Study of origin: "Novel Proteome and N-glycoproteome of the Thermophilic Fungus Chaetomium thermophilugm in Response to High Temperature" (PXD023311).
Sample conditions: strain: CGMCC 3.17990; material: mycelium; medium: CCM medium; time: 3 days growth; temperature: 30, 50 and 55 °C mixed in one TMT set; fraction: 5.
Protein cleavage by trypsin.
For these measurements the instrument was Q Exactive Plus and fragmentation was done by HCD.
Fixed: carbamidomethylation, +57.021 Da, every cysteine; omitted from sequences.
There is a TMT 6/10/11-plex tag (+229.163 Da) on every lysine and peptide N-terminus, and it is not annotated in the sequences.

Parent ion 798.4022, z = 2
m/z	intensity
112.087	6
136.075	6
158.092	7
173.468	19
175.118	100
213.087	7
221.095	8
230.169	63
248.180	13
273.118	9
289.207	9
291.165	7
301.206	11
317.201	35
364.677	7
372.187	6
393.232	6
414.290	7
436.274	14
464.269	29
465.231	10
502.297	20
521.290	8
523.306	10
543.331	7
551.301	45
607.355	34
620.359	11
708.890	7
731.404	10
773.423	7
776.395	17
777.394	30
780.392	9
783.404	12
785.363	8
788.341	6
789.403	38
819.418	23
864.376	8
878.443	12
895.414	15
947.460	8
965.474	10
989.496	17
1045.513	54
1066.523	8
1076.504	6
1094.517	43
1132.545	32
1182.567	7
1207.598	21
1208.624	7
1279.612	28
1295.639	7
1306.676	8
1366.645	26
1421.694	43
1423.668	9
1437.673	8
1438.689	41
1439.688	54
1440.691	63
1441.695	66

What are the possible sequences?
1) SFSPETSEIVDR: very likely, 90%

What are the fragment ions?
y1 +R 175.118, y4 +IVD 502.297, y7 +TSE 819.418, y9 +PE 1045.513, y10 +S 1132.545, y11 +F 1279.612, b1 +S 317.201, b2 +F 464.269, b3 +S 551.301, b5 +PE 777.394, b6 +T 878.443, b7 +S 965.474, b8 +E 1094.517, b9 +I 1207.598, b10 +V 1306.676, b11 +D 1421.694, y1-NH3 158.092, y2-NH3 273.118, y3-NH3 372.187, b7-H2O 947.460, b8-H2O 1076.504, a1 289.207, a2 436.274, a3 523.306, a8 1066.523, prec-H2O++ 789.403, immonium R-NH3 112.087, intact tag 230.169

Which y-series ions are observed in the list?
y1, y4, y7, y9, y10 and y11.